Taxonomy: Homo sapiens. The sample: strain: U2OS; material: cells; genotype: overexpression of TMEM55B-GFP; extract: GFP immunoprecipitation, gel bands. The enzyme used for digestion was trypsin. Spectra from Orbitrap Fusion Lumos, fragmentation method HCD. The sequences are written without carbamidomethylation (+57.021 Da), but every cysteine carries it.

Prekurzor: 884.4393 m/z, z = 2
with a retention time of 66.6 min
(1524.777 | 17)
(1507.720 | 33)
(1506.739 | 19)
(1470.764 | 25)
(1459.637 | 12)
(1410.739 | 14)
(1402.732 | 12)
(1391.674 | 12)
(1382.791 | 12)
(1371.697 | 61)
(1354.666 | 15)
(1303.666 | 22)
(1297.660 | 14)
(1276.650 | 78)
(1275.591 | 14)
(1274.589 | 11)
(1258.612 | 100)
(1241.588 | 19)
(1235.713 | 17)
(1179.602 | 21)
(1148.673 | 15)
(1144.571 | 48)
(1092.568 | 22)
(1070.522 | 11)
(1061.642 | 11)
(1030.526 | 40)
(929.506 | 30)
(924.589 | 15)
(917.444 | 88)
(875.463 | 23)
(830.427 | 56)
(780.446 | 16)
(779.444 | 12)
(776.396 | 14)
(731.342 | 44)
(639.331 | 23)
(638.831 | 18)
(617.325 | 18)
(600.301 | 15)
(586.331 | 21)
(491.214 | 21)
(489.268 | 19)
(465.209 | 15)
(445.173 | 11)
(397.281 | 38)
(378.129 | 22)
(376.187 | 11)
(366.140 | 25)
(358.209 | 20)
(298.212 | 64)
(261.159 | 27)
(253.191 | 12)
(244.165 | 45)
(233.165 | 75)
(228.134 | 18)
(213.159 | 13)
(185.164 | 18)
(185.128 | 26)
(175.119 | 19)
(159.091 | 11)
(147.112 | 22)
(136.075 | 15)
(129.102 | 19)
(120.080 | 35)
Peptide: [Acetyl]-ADHVQSLAQLENLCK
Confidence: fairly high, 90%
Other possibilities: none in contention
Elemental formula: C74H122N22O26S; Calculated monoisotopic mass: 1766.8621 Da; Mass error: +1.1 ppm; Bond coverage: 4 of 14; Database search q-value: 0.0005; From protein: Exportin-7 (XPO7, Q9UIA9); Protein positions: 2-16; Organism: Homo sapiens; Order not fixed by the main ion series: A1-H3, Q5-Q9, L10-C14
Interpreted peaks:
147.112: y1 +K
776.396: y6
1303.666: y11
1402.732: y12 +V
366.140: b3 +[Acetyl]-ADH
465.209: b4 +V
129.102: y1-H2O